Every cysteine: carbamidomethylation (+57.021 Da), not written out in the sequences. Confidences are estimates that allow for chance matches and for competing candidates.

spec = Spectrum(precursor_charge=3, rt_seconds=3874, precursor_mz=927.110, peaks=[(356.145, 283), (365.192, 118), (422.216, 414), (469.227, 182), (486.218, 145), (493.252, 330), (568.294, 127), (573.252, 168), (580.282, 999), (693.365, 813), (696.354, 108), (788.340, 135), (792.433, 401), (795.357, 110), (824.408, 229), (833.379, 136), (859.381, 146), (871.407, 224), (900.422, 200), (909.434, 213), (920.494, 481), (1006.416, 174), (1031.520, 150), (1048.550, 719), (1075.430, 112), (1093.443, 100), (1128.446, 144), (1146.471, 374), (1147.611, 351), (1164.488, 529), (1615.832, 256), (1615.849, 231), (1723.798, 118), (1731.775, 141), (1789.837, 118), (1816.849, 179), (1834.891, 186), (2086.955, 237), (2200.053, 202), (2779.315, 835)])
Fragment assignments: y(2) +W(+3.99)R 365.192 | y(3) +G 422.216 | y(4) +A 493.252 | y(5) +S 580.282 | y(6) +L 693.365 | y(7) +V 792.433 | y(8) +Q 920.494 | y(9) +Q 1048.550 | y(10) +V 1147.611 | y(14) 1615.849 | b(4) 486.218 | b(5) +S 573.252 | b(7) +SQ 788.340 | b(8) +A 859.381 | b(9) +M(+15.99) 1006.416 | b(10) +S 1093.443 | b(11) +A 1164.488 | b(16) 1731.775 | b(19) +QQV 2086.955 | b(20) +L 2200.053 | y(9)-17 1031.520 | b(10)-18 1075.430 | b(11)-18 1146.471 | prec 2779.315 | int PEE 356.145 | int PEEL 469.227 | int PEELV 568.294 | int PEELVQ 696.354
Candidate: DLEQSSQAM(+15.99)SAPEELVQQVLSAGW(+3.99)R
P(correct): 85%
Modified residues: oxidation on M9 and oxidation to kynurenine on W24 | Elemental formula: C116H187N33O44S | Theoretical neutral mass: 2778.3130 Da | Cleavages seen: 16 of 24 | Order not shown by the fragments: D1-Q4, S6-Q7, P12-L15, W24-R25

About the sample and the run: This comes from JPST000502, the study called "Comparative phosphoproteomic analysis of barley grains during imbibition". Recorded for this sample: organism: Hordeum vulgare; strain: Golden Promise; material: embryo; extract: phosphopeptide enrichment (HAMMOC, titania). Peptides were generated by digestion with trypsin. The peptides were measured on TripleTOF 5600.